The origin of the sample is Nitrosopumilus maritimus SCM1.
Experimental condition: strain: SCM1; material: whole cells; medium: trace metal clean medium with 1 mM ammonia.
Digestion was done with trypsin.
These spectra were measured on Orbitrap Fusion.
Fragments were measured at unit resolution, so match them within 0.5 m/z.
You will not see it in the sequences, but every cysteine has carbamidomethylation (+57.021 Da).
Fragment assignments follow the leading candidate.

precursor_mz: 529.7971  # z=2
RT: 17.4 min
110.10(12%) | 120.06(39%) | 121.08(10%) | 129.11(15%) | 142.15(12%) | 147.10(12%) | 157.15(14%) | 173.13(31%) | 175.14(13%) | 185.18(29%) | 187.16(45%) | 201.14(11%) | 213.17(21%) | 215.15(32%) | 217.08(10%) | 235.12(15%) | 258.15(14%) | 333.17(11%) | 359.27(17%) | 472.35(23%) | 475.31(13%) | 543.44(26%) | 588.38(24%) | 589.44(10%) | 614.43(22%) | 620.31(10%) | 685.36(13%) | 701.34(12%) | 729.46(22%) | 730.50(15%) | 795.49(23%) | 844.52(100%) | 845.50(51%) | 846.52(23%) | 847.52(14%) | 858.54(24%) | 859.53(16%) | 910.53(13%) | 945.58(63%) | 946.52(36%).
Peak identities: 175.14 is y1 +R, 359.27 is y3 +AI, 472.35 is y4 +I, 543.44 is y5 +A, 614.43 is y6 +A, 729.46 is y7 +D, 844.52 is y8 +D, 945.58 is y9 +T, 215.15 is b2 +IT, 157.15 is y1-H2O, 187.16 is a2, 845.50 is y8+i, 946.52 is y9+i
First choice: ITDDAAIAIR (99%)
Modified residues: none; Theoretical neutral mass: 1057.5768 Da; Matched intensity: 51%; Bonds covered: 8 of 9; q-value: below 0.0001; Species: Nitrosopumilus maritimus; Stretches of unproven order: A8-I9